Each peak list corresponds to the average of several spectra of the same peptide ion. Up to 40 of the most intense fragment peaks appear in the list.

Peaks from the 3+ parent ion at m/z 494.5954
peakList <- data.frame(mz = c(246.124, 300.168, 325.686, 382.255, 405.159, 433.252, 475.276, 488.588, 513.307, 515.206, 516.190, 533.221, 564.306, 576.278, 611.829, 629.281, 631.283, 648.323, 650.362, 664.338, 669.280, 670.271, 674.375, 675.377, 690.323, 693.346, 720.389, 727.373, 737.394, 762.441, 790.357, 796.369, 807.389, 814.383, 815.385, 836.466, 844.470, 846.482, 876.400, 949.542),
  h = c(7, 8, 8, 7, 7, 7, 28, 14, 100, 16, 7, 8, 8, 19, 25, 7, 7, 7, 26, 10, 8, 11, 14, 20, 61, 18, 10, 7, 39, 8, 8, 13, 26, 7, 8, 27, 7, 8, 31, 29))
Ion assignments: 513.307 [y4], 650.362 [y5 +H], 325.686 [y5++], 737.394 [y6 +S], 836.466 [y7 +V], 949.542 [y8 +L], 475.276 [y8++], 611.829 [y10++ +C(cam)I], 533.221 [b4], 515.206 [b4-H2O], 516.190 [b4-NH3], 814.383 [b7-H2O], 488.588 [precursor-H2O+++], 405.159 [int. MC(cam)I], 815.385 [b7-H2O iso1]
Matches:
#1 QMC(cam)ILVSHPLQR - 0.99
Monoisotopic mass: 1480.7643 Da | Bonds covered: 6 of 11 | Residues the ladder does not order: Q1-M2, C3-I4, P9-R12

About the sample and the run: The sample was obtained from Zea mays. Fragmentation mode: CID.